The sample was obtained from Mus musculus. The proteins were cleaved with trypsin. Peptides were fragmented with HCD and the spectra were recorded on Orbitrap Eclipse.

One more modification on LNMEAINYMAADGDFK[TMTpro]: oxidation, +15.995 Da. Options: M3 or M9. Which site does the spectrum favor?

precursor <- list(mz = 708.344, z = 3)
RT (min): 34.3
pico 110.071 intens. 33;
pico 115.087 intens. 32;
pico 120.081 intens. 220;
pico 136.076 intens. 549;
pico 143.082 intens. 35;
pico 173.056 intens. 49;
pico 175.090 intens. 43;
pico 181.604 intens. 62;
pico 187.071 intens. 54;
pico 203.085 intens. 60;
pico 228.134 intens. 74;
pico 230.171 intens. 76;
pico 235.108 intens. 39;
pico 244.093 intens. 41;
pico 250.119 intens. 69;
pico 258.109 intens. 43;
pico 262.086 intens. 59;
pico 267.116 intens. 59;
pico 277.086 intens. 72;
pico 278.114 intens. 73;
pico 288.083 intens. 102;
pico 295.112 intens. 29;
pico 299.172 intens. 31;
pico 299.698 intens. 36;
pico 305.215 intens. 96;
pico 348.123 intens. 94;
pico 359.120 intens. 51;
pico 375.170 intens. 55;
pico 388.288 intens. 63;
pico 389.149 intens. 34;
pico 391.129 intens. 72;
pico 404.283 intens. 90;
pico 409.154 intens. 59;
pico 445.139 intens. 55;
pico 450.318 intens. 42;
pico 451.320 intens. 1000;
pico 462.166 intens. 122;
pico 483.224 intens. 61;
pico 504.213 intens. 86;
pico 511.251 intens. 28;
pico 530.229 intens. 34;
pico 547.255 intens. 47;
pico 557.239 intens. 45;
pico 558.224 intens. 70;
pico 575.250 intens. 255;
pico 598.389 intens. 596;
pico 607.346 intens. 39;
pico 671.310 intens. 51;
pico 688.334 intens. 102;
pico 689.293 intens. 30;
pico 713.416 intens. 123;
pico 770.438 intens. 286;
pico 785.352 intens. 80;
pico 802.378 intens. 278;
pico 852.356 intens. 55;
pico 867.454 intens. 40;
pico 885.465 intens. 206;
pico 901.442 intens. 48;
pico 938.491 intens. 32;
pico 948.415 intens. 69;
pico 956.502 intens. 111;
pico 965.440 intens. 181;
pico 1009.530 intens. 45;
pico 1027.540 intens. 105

On the basis of b5 at 575.250, b7 at 802.378 and b8 at 965.440, the site that fits is M3, not M9. Site = M3; peptide = LNM[Oxidation]EAINYMAADGDFK[TMTpro].

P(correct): 0.99
Ions assigned:
| m/z | ion |
|---|---|
| 115.087 | AA-CO internal |
| 120.081 | immonium F |
| 136.076 | immonium Y |
| 143.082 | AA internal |
| 173.056 | DG internal |
| 175.090 | MA-CO internal |
| 187.071 | AD internal |
| 203.085 | MA internal |
| 228.134 | b2 |
| 244.093 | ADG internal |
| 250.119 | NY-CO internal |
| 258.109 | AAD internal |
| 262.086 | NM[Oxidation] internal |
| 267.116 | YM-CO internal |
| 277.086 | M[Oxidation]E internal |
| 278.114 | NY internal |
| 288.083 | DGD internal |
| 295.112 | YM internal |
| 299.172 | AIN internal |
| 299.698 | y2++ |
| 305.215 | tag ion |
| 348.123 | M[Oxidation]EA internal |
| 359.120 | ADGD internal |
| 375.170 | b3 |
| 389.149 | MAAD internal |
| 391.129 | NM[Oxidation]E internal |
| 409.154 | NYM internal |
| 451.320 | y1 |
| 462.166 | NM[Oxidation]EA internal |
| 504.213 | b4 |
| 511.251 | b5-CH4SO |
| 547.255 | a5 |
| 557.239 | b5-H2O |
| 558.224 | b5-NH3 |
| 575.250 | b5 |
| 598.389 | y2 |
| 671.310 | b6-NH3 |
| 688.334 | b6 |
| 713.416 | y3 |
| 770.438 | y4 |
| 785.352 | b7-NH3 |
| 802.378 | b7 |
| 867.454 | y5-H2O |
| 885.465 | y5 |
| 901.442 | b8-CH4SO |
| 938.491 | y6-H2O |
| 948.415 | b8-NH3 |
| 956.502 | y6 |
| 965.440 | b8 |
| 1009.530 | y7-H2O |
| 1027.540 | y7 |